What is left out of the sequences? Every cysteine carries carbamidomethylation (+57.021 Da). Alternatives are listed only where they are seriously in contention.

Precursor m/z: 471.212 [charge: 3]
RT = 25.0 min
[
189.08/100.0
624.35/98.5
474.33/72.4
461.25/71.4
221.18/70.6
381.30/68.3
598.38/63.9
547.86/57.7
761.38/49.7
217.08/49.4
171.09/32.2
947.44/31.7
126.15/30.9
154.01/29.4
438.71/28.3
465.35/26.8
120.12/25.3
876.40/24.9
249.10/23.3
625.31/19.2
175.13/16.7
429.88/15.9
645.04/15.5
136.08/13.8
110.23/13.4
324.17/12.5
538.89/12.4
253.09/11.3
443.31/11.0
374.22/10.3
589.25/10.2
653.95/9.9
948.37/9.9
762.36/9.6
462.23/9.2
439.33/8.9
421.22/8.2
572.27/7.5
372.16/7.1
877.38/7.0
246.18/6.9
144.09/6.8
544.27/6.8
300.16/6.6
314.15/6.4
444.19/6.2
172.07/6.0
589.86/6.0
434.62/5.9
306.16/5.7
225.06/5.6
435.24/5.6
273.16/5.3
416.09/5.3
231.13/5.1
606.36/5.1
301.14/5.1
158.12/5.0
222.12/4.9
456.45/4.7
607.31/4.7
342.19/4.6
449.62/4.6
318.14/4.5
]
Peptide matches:
- SETFADHYSQAR | 0.99
Modified residues: none; Calculated mass: 1410.6164 Da; Explained intensity: 72%; Bonds covered: 10 of 11; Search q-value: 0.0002; Source protein: Catalase (HKX05_19820, A0A7Y7QYC4); Location: 470-481; Measured neutral mass: 1410.614 Da; Residues whose order the peaks leave open: S1-E2
Labelled peaks:
189.08,a2
624.35,y5
474.33,y8²⁺
461.25,y4
381.30,y6²⁺
598.38,y10²⁺
547.86,y9²⁺
761.38,y6
217.08,b2
947.44,y8
438.71,y7²⁺
120.12,immonium F
876.40,y7
625.31,y5 isotope
175.13,y1
429.88,y7-H2O²⁺
136.08,immonium Y
110.23,immonium H
538.89,y9-H2O²⁺
443.31,y4-H2O
374.22,y3
589.25,y10-H2O²⁺
653.95,y11-H2O²⁺
948.37,y8 isotope
762.36,y6 isotope
462.23,y4 isotope
372.16,y6-H2O²⁺
877.38,y7 isotope
246.18,y2
300.16,b3-H2O
231.13,y4²⁺
606.36,y5-H2O
158.12,y1-NH3
318.14,b3

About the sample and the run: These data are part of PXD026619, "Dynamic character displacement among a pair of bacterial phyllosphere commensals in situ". Organisms in this study: Rhizobium sp. Leaf68 and Sphingomonas sp. Leaf257. Protein cleavage by trypsin. The fragmentation method was HCD, and the measurements were made on Orbitrap Fusion. The fragment scans are low resolution (about ±0.5 m/z).